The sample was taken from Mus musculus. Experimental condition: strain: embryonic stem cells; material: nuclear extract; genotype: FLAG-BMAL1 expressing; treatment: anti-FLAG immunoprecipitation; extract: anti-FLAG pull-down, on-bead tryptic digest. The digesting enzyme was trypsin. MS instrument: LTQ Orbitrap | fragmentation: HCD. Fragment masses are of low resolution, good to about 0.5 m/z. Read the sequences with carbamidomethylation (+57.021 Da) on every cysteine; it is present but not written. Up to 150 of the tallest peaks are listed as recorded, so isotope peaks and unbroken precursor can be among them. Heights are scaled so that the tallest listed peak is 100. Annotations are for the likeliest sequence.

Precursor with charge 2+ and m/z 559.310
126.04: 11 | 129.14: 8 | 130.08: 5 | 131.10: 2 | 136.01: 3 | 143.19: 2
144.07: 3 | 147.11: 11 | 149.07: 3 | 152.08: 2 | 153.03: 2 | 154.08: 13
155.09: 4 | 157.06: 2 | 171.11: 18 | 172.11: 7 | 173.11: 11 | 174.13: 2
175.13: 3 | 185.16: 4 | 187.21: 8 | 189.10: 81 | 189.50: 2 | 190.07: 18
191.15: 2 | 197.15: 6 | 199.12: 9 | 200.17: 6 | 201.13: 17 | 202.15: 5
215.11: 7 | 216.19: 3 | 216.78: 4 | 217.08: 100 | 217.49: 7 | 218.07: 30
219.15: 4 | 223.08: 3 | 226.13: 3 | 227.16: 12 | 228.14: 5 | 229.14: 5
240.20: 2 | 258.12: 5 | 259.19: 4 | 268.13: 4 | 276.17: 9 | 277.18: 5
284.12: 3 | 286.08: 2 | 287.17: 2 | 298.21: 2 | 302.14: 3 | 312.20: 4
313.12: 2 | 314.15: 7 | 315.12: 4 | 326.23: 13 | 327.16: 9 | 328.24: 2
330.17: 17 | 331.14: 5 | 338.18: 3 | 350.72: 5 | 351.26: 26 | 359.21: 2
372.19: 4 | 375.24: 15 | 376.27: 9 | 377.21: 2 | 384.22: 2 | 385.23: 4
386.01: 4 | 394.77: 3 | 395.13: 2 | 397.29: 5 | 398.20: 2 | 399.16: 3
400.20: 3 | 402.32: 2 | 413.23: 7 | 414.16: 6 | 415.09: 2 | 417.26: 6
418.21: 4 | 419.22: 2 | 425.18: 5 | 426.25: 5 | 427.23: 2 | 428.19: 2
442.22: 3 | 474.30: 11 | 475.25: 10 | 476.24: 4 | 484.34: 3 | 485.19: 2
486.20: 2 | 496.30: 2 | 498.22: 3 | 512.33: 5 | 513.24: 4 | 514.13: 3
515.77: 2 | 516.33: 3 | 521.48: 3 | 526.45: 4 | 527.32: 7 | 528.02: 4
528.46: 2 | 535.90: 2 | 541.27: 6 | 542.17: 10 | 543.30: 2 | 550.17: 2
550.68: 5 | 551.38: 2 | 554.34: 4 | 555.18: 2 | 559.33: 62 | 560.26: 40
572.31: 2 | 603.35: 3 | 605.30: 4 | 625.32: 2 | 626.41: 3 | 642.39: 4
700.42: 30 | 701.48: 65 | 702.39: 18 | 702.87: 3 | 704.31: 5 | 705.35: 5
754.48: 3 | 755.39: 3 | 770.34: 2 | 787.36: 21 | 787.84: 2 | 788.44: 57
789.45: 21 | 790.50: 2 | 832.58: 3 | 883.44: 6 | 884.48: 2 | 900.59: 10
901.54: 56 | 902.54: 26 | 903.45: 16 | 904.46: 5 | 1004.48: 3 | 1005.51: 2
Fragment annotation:
y1 +K	147.11
y4 +KAA	417.26
y7 +LQ[+0.9840]E	788.44
y8 +L	901.54
b2 +SE	217.08
b3 +L	330.17
b5 +LQ[+0.9840]	572.31
b6 +E	701.48
b8 +KA	900.59
y1-H2O	129.14
y2-NH3	201.13
b2-H2O	199.12
b3-H2O	312.20
a2	189.10
a3	302.14
b6 13C	702.39
y7 13C	789.45
y8 13C	902.54
Assignment: SELLQ[+0.9840]EKAAK - likely, 70%